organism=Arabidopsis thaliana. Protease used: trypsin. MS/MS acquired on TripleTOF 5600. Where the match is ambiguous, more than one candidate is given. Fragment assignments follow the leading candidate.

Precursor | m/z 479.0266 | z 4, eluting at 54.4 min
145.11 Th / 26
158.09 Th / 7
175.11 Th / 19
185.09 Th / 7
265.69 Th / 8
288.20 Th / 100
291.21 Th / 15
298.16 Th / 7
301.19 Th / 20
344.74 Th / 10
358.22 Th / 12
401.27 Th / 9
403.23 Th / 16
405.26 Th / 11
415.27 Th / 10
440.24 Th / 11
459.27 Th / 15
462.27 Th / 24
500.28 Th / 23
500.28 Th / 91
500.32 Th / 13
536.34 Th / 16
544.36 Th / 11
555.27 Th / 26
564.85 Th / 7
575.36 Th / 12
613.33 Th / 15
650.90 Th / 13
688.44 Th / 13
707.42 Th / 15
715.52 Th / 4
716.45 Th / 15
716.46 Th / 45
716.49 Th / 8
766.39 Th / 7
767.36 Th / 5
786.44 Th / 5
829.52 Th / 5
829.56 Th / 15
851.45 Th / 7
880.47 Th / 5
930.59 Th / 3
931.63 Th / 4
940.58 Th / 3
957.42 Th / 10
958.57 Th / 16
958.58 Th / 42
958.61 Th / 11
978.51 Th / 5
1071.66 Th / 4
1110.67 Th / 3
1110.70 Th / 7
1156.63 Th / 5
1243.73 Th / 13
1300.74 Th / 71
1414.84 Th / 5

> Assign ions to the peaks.
288.20: y2 +IR, 403.23: y3 +D, 500.28: y4 +P, 716.45: b4, 415.27: b5^2 +I, 958.58: b6 +E, 1071.66: b7 +I, 536.34: b7^2, 564.85: b8^2 +G, 1243.73: b9 +D, 1300.74: b10 +G, 707.42: b11^2 +L, 158.09: y1-NH3, 940.58: b6-H2O, 1110.67: b8-H2O, 930.59: a6, 459.27: int(K[iTRAQ4plex]GE)

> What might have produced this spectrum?
[iTRAQ4plex]-IK[iTRAQ4plex]GEIEIGDGLPDIR
How sure: 99%

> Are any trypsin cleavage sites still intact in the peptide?
1 altogether: after K2.

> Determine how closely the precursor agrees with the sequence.
Since the calculated m/z is 479.0291, the error works out to -5.2 ppm.